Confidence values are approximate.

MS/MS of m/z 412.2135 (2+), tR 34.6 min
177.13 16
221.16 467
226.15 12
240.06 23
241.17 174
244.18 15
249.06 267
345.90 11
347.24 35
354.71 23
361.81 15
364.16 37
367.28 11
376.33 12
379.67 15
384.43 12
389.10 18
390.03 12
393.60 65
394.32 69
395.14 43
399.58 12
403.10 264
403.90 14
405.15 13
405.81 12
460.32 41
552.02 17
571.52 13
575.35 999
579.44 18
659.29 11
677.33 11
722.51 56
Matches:
1. TFDLAEK [very high, 99%]
Mods: none | Precursor error: +0.1 ppm | Matched intensity: 76% | Observed mass: 822.412 Da | Order taken from the database: A5-K7
Interpreted peaks:
* 221.16 = a2
* 249.06 = b2
* 347.24 = y3
* 364.16 = b3
* 403.10 = precursor-H2O^2
* 460.32 = y4
* 575.35 = y5
* 722.51 = y6

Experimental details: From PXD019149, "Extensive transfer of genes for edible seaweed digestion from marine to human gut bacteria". This one is from Bacteroides thetaiotaomicron. Conditions of this sample: strain: 3731. Protein cleavage by trypsin. Acquisition details: instrument LTQ Orbitrap Classic, fragmentation CID. Fragments were measured at unit resolution, so match them within 0.5 m/z.